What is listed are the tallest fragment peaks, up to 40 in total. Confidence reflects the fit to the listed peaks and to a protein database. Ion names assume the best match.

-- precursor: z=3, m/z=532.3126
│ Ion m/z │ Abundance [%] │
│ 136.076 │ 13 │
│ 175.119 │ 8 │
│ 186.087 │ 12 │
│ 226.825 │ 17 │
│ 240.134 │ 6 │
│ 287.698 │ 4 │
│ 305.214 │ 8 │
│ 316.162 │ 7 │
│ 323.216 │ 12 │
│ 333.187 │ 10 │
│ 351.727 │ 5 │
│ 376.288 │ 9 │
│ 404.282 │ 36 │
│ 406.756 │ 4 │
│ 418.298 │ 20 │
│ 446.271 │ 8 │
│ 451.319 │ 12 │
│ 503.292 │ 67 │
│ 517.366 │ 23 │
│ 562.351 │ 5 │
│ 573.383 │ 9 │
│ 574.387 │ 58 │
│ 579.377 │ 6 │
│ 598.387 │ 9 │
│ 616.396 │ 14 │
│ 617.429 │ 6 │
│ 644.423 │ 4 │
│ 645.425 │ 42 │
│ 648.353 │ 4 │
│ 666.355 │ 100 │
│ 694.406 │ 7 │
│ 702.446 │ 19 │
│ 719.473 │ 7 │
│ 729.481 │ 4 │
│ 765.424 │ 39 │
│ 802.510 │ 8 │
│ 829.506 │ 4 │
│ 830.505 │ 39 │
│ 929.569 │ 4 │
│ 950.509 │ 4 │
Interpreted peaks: y6 at 666.355; y5 at 503.292; b3 at 574.387; b4 at 645.425; y7 at 765.424; b6 at 830.505; b1 at 404.282; b2 at 517.366; b5 at 702.446; immonium Y at 136.076; internal GQ at 186.087; y3 at 333.187; a1 at 376.288; a6 at 802.510; y1 at 175.119; y4 at 446.271; intact tag at 305.214; y3-NH3 at 316.162; a4 at 617.429; b7 at 929.569; y9 at 950.509
Candidates:
1. (+304.21)-VIGAGQVYGLSAR, 0.99
Formula: C65[13C]7H120N18[15N]2O20
Calculated mass: 1593.9163 Da
Intensity explained: 77%
Neutral mass: 1593.916 Da
Residues whose order the peaks leave open: S11-A12

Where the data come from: The enzyme used for digestion was trypsin. Mass spectrometer used: Orbitrap Fusion Lumos.